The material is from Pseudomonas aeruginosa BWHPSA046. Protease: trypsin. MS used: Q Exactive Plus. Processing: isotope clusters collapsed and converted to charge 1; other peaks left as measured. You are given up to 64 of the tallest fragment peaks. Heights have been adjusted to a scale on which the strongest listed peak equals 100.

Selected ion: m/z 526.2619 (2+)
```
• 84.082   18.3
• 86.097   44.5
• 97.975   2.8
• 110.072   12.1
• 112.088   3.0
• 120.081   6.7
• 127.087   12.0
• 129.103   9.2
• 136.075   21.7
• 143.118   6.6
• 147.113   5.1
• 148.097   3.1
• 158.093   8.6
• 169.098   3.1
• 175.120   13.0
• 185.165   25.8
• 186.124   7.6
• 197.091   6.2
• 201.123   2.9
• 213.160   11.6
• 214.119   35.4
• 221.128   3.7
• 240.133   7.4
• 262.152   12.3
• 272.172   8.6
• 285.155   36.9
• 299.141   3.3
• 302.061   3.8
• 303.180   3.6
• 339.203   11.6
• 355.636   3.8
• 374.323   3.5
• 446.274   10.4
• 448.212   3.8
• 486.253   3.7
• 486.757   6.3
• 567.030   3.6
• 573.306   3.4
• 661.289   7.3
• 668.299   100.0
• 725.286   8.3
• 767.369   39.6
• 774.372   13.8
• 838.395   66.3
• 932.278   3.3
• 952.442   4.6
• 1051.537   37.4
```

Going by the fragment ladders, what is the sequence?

The 2+ precursor ion, m/z 526.2619, has neutral mass 1050.509 Da.

Take water plus a proton (19.018) as the start and read the y series from the C-terminus:
y1 175.120: +156.102 = R
y2 262.152: +87.032 = S
y 448.212: +186.060 = perhaps W, or A + D, or E + G (order unknown)
y 668.299: +220.087 = perhaps G + Y (order unknown)
y 767.369: +99.070 = V
y 838.395: +71.026 = A
y 952.442: +114.047 = N
Whole peptide (MH+) minus the last y ion: 99.07 = V

We read the b series from the N-terminus, starting from a proton (1.007):
b2 214.119: +213.112 = perhaps G + R, or N + V (order unknown)
b3 285.155: +71.036 = A

So far the sequence reads VNAV[220.087 Da][186.060 Da]SR, with masses in place of the unread parts.

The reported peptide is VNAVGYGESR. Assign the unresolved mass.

The gap of 220.087 is GY, calculated 220.085.
The gap of 186.060 is GE, calculated 186.064.
Peptide mass: 1050.509 Da (calculated).

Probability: 0.99
Fragment assignments:
112.088  imm. R-17
136.075  imm. Y
158.093  y1-17
175.120  y1
186.124  a2
197.091  b2-17
214.119  b2
262.152  y2
285.155  b3
448.212  y4
668.299  y6
767.369  y7
838.395  y8
952.442  y9